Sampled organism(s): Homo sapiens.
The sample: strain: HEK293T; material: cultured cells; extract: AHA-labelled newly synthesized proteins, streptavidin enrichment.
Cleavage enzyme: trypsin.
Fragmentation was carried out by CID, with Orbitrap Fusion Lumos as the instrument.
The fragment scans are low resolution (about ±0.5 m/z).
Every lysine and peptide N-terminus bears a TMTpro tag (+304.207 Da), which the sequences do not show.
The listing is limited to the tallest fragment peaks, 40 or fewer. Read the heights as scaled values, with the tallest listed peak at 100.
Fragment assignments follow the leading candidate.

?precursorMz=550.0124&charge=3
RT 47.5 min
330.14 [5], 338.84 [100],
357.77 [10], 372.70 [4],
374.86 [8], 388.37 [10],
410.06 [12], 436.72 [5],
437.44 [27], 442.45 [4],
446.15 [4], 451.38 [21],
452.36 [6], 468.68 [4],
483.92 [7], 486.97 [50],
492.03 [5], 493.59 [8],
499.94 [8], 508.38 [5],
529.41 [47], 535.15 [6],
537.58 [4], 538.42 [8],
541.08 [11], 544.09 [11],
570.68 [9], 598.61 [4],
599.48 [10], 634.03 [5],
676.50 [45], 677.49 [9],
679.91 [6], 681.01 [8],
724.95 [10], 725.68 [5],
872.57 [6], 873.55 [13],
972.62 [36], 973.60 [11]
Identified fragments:
338.84	y3^2+
372.70	b4^2+
388.37	y4^2+
437.44	b5^2+
451.38	y1
452.36	y1 isotope
486.97	b6^2+
544.09	prec-H2O^3+
599.48	b8^2+
676.50	y3
677.49	y3 isotope
873.55	b5
972.62	b6
973.60	b6 isotope
Candidate sequences:
1) LLNVEVPQK - 0.95
Modified residues: only the fixed ones
Calculated monoisotopic mass: 1647.0216 Da
Cleavages seen: 4 of 8
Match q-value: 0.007
From protein: Inner centromere protein (INCENP, Q9NQS7)
Residues: 362-370
Species: Homo sapiens
Neutral mass: 1647.015 Da
Residues whose order the peaks leave open: L1-V4, P7-Q8